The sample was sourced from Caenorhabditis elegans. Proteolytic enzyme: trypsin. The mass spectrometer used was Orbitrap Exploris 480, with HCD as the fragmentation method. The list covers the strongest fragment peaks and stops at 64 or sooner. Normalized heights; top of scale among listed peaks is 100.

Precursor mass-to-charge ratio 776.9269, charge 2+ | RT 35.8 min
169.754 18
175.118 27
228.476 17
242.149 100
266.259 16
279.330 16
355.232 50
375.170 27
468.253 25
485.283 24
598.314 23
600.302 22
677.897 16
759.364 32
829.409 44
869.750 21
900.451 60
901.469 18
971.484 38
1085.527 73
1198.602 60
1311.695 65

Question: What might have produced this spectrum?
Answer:
1. IQLLNAATQQEPAR (prob. 99%)

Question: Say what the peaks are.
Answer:
* 175.118 = y1
* 242.149 = b2
* 355.232 = b3
* 600.302 = y5
* 829.409 = y7
* 900.451 = y8
* 971.484 = y9
* 1085.527 = y10
* 1198.602 = y11
* 1311.695 = y12

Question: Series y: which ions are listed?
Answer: y1, y5, y7, y8, y9, y10, y11 and y12.

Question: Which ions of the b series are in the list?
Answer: b2 and b3.

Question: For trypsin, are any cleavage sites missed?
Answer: The peptide contains none.

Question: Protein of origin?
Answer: SAP domain-containing ribonucleoprotein (ccar-1, A0A0S4XR43), residues 159 to 172.